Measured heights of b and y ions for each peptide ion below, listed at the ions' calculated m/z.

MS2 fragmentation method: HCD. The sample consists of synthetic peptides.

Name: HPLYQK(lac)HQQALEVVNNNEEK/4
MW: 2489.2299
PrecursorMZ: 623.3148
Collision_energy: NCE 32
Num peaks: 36
147.113 38 y1
203.103 1 y3 2+
235.119 39 b2
256.137 19 b4 2+
276.155 34 y2
317.146 1 y5 2+
320.166 5 b5 2+
326.171 10 b7 3+
348.203 11 b3
405.198 17 y3
411.544 3 b9 3+
420.224 3 b6 2+
423.701 7 y7 2+
435.223 6 b10 3+
511.266 21 b4
519.241 26 y4
551.273 11 y14 3+
552.783 13 b8 2+
616.812 51 b9 2+
629.817 1 y11 2+
633.284 28 y5
639.325 8 b5
652.331 48 b10 2+
708.873 36 b11 2+
747.327 100 y6
773.394 95 b12 2+
782.049 16 b19 3+
822.928 23 b13 2+
839.441 7 b6
846.395 30 y7
872.462 1 b14 2+
976.500 7 b7
990.493 4 y16 2+
1043.527 3 b17 2+
1104.558 4 b8
1187.590 9 y10

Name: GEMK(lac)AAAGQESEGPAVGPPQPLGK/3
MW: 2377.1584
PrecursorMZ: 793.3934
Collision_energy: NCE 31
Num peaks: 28
147.113 32 y1
159.113 1 y3 2+
187.071 1 b2
204.134 5 y2
295.136 1 b5 2+
318.112 2 b3
366.173 1 b7 2+
368.721 7 y7 2+
414.271 12 y4
518.228 4 b4
530.811 1 y11 2+
559.322 2 y12 2+
589.265 5 b5
639.382 3 y6
659.783 1 b13 2+
660.302 1 b6
731.339 7 b7
736.435 14 y7
793.457 100 y8
892.525 2 y9
895.458 1 y19 2+
916.419 1 b9
963.562 2 y10
1060.615 4 y11
1117.636 1 y12
1246.679 1 y13
1333.711 2 y14
1642.738 1 b17

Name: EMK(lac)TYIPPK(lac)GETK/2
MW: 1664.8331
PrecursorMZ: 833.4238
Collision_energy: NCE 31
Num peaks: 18
147.113 4 y1
248.160 2 y2
261.090 1 b2
414.727 1 y7 2+
434.225 6 y4
461.206 10 b3
468.231 1 b7 2+
634.341 1 y5
645.326 1 b10 2+
725.317 1 b5
731.393 9 y6
828.446 100 y7
838.401 1 b6
935.454 1 b7
941.530 10 y8
1104.594 4 y9
1205.641 10 y10
1405.757 1 y11

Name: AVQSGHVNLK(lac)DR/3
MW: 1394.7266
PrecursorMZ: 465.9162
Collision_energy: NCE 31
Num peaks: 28
171.113 96 b2
175.119 52 y1
245.635 1 y3 2+
290.146 26 y2
290.646 1 b6 2+
299.171 10 b3
302.177 4 y4 2+
340.180 1 b7 2+
359.198 3 y5 2+
386.203 2 b4
408.732 1 y6 2+
443.225 1 b5
477.262 41 y7 2+
490.262 41 y3
505.773 26 y8 2+
549.289 91 y9 2+
580.284 1 b6
603.346 26 y4
613.318 64 y10 2+
662.852 8 y11 2+
679.352 1 b7
717.389 100 y5
793.395 1 b8
816.457 68 y6
906.479 1 b9
953.516 10 y7
1010.538 13 y8
1097.570 5 y9

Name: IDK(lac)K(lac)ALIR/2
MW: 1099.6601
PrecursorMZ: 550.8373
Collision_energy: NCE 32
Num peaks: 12
175.119 100 y1
229.118 55 b2
288.203 32 y2
401.287 25 y3
429.234 18 b3
436.782 20 y6 2+
463.781 2 b7 2+
472.324 30 y4
494.295 11 y7 2+
672.440 41 y5
872.556 17 y6
987.583 64 y7

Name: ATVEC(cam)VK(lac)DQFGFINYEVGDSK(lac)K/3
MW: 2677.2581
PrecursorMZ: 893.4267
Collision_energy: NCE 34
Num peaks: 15
147.113 49 y1
173.092 16 b2
347.229 32 y2
434.261 45 y3
549.288 19 y4
606.309 100 y5
705.378 68 y6
834.420 53 y7
922.930 50 b15 2+
997.484 49 y8
1111.527 90 y9
1123.010 22 b19 2+
1224.611 28 y10
1304.118 13 y21 2+
1371.679 11 y11

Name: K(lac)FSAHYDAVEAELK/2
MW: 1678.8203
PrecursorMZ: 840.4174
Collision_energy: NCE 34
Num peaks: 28
147.113 100 y1
260.197 76 y2
348.192 30 b2
389.239 13 y3
435.224 45 b3
460.277 29 y4
496.727 30 b8 2+
506.261 14 b4
546.261 11 b9 2+
587.791 17 y10 2+
589.319 20 y5
610.783 25 b10 2+
643.320 32 b5
666.825 14 y12 2+
740.359 15 y13 2+
759.425 15 y7
806.383 21 b6
874.452 24 y8
921.410 32 b7
992.447 62 b8
1037.515 49 y9
1091.516 66 b9
1174.574 24 y10
1220.558 43 b10
1245.611 15 y11
1291.595 26 b11
1332.643 25 y12
1420.638 51 b12

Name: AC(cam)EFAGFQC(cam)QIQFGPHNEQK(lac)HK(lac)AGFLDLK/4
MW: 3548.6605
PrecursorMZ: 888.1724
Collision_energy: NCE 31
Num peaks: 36
147.113 38 y1
188.116 1 y3 2+
260.197 100 y2
375.224 24 y3
488.308 11 y4
550.809 5 y9 2+
579.223 2 b5
635.376 2 y5
635.999 1 y15 3+
636.245 9 b6
650.867 4 y10 2+
692.398 12 y6
763.435 29 y7
779.417 3 y12 2+
784.410 1 y19 3+
827.096 3 y20 3+
836.439 2 y13 2+
904.968 3 y14 2+
953.495 11 y15 2+
963.551 9 y8
982.005 49 y16 2+
991.156 9 y24 3+
1021.461 5 b25 3+
1055.539 39 y17 2+
1061.449 1 b18 2+
1097.498 1 b27 3+
1100.610 7 y9
1119.569 21 y18 2+
1176.111 15 y19 2+
1240.140 6 y20 2+
1320.155 1 y21 2+
1384.185 2 y22 2+
1428.785 1 y11
1557.827 3 y12
1587.672 2 b13
1671.870 2 y13